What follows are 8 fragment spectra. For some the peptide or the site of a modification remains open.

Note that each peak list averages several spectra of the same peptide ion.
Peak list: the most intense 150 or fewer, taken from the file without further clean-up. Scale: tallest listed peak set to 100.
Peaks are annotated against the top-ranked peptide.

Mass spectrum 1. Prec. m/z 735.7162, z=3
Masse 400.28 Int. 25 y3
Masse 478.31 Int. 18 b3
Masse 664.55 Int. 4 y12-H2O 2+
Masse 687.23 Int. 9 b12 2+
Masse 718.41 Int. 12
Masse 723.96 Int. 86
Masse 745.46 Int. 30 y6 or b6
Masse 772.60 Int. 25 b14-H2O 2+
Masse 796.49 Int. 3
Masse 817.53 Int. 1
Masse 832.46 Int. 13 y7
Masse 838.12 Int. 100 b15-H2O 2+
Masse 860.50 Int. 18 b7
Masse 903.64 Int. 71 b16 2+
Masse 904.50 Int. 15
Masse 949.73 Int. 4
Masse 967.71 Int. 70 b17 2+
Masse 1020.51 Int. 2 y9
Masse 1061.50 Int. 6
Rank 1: [+144.1021]-GIYPAVDPLDSTSTMLQPR
Certainty: 90%

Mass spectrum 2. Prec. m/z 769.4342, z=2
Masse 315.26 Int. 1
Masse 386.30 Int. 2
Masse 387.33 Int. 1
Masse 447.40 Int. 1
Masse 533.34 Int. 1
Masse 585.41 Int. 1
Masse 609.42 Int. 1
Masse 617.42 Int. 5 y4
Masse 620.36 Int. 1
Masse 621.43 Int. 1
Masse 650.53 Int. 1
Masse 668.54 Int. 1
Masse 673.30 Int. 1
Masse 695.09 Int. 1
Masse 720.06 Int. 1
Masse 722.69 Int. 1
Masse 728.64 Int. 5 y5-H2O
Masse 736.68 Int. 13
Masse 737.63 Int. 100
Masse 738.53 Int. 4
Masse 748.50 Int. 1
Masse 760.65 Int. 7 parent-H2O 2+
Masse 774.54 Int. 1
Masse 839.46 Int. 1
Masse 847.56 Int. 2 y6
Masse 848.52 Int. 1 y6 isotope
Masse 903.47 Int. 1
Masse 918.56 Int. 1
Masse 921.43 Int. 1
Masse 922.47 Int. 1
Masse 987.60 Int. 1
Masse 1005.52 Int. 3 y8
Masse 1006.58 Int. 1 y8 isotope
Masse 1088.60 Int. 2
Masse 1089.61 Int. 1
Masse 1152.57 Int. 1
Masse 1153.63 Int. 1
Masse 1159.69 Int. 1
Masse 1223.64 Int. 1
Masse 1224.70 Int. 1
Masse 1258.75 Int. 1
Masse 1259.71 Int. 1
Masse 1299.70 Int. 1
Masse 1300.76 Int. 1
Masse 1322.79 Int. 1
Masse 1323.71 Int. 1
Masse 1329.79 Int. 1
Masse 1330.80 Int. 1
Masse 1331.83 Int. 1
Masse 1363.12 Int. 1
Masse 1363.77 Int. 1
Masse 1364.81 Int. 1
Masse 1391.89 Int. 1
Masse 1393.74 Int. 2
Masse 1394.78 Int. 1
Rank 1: [+144.1021]-AVAM[+15.9949]SATEGLK[+144.1021]R
Certainty: 90%

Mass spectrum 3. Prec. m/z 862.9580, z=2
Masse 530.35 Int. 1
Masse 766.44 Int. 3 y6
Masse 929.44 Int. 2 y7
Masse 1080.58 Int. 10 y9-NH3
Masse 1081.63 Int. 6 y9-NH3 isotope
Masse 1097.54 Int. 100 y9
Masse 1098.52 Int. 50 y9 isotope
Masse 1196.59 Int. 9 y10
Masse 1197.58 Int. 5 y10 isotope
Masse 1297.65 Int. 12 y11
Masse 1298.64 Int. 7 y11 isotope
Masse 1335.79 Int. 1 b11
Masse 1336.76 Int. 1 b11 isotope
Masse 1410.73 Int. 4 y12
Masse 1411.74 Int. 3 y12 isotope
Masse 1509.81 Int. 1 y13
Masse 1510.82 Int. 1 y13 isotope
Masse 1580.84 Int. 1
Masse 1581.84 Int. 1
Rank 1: [+144.1021]-AVITVPAYFNDSQR
Certainty: 99%

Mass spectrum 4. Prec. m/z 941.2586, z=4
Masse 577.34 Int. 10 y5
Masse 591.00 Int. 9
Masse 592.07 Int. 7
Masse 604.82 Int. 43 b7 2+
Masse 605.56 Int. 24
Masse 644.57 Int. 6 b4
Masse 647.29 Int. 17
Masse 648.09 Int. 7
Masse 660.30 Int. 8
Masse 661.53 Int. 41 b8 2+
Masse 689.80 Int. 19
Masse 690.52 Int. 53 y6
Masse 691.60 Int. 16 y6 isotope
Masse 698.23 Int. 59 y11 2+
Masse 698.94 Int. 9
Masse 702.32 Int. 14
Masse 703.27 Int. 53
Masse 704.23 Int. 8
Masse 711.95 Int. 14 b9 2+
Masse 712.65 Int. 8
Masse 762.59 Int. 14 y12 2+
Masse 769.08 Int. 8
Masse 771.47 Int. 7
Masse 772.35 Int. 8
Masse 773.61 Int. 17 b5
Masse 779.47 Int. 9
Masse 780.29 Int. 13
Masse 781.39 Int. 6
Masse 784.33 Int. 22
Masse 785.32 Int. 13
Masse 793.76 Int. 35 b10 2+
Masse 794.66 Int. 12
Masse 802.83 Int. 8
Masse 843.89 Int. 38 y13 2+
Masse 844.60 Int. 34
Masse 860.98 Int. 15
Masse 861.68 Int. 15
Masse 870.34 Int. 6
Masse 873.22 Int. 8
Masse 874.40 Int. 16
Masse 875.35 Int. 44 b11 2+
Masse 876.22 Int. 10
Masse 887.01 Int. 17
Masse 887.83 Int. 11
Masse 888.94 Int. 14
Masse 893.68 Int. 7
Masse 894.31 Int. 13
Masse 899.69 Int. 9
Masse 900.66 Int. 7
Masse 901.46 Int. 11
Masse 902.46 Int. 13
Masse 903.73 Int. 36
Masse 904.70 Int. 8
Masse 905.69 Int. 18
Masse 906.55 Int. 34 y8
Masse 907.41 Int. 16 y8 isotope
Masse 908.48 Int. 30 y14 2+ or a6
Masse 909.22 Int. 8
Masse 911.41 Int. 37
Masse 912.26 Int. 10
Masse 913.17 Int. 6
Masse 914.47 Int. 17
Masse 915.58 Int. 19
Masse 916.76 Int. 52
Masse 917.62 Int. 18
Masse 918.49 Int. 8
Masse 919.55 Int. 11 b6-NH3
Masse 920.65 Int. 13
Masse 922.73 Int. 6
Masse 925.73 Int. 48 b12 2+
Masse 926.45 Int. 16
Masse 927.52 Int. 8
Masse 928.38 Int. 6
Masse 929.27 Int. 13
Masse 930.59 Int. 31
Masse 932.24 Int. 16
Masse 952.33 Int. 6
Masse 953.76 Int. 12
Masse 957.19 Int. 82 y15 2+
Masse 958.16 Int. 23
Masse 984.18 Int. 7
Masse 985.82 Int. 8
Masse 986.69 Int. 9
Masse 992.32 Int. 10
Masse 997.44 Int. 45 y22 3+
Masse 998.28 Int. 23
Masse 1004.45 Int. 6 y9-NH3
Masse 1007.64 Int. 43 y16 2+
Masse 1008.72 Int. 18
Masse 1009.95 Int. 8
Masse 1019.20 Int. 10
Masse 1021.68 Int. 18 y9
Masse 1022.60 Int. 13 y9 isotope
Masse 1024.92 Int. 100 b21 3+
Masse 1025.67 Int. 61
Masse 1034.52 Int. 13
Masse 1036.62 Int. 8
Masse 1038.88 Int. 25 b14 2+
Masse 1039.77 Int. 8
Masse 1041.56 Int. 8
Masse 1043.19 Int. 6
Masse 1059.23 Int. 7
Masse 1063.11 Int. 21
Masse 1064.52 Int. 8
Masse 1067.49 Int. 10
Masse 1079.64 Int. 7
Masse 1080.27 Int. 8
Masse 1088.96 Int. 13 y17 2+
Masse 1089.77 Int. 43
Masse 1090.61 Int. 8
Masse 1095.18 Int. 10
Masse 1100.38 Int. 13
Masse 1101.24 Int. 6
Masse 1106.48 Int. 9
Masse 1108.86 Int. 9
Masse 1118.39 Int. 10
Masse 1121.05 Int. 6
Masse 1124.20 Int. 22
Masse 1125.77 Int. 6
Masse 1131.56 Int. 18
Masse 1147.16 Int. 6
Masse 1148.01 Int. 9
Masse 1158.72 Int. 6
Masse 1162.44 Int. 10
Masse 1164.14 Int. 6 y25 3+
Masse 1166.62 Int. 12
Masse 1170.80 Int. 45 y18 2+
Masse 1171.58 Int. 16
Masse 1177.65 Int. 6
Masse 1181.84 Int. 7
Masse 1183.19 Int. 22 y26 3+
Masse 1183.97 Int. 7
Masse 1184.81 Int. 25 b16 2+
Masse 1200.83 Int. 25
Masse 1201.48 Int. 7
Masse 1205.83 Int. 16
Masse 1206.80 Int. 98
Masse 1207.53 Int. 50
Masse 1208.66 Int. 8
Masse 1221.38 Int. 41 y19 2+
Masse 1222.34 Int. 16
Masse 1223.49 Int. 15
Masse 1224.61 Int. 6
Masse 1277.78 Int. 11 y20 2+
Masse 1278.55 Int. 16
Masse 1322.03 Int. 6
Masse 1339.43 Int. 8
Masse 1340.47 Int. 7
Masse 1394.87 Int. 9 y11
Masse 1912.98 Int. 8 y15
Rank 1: [+144.1021]-AGVK[+144.1021]EYK[+144.1021]LTYYTPEYETK[+144.1021]DTDILAAFR
Certainty: 99%

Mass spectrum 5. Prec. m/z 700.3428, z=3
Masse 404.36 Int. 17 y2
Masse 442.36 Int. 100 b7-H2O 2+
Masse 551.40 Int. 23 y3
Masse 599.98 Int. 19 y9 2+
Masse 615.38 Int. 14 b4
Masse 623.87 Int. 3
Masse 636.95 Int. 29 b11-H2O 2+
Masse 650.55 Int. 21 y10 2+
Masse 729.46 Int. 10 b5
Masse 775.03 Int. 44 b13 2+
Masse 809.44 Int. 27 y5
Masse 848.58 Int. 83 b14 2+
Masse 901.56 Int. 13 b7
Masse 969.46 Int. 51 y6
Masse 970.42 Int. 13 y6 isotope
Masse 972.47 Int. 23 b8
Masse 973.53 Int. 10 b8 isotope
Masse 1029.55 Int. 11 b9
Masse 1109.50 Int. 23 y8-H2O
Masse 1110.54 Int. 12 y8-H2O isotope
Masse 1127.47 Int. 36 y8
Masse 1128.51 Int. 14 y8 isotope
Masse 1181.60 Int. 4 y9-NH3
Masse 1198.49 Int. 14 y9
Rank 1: [+144.1021]-GHYLNATAGTC[+57.0215]EEM[+15.9949]IK[+144.1021]
Certainty: 99%

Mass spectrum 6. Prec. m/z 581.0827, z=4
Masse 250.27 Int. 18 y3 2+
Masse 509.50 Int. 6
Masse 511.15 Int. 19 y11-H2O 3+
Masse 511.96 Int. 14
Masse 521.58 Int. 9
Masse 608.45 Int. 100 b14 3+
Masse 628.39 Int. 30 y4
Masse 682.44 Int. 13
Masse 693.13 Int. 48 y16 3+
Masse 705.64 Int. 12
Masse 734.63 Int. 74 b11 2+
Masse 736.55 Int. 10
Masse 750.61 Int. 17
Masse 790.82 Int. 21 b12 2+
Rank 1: [+144.1021]-TNWGIGHGIK[+144.1021]DILEAHK[+144.1021]
Certainty: 90%

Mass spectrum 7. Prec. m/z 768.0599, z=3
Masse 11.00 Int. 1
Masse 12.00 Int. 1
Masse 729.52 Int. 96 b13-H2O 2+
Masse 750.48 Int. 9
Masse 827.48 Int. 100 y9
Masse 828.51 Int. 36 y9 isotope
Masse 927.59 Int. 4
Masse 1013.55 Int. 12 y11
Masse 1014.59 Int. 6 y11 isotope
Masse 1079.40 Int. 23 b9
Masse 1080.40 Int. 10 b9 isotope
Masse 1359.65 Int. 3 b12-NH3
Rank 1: [+144.1021]-GMDVVDM[+15.9949]GNPLSVPVGGATLGR
Certainty: 30%
Other possibilities: [+144.1021]-GM[+15.9949]DVVDMGNPLSVPVGGATLGR [25%]

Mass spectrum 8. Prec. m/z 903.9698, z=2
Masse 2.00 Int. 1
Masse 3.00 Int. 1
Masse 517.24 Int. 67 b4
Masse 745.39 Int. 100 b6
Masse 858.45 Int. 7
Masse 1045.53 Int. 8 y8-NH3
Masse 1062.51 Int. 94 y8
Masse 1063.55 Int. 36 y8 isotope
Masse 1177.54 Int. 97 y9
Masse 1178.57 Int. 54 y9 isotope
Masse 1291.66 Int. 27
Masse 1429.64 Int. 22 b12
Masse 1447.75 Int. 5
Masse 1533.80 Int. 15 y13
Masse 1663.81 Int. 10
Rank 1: [+144.1021]-ESGVIN[+0.9840]EQNLAESK[+144.1021]
Certainty: 85%

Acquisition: The sample was sourced from Arabidopsis thaliana. Fragmentation method: CID. Fragment tolerance: 0.5 m/z.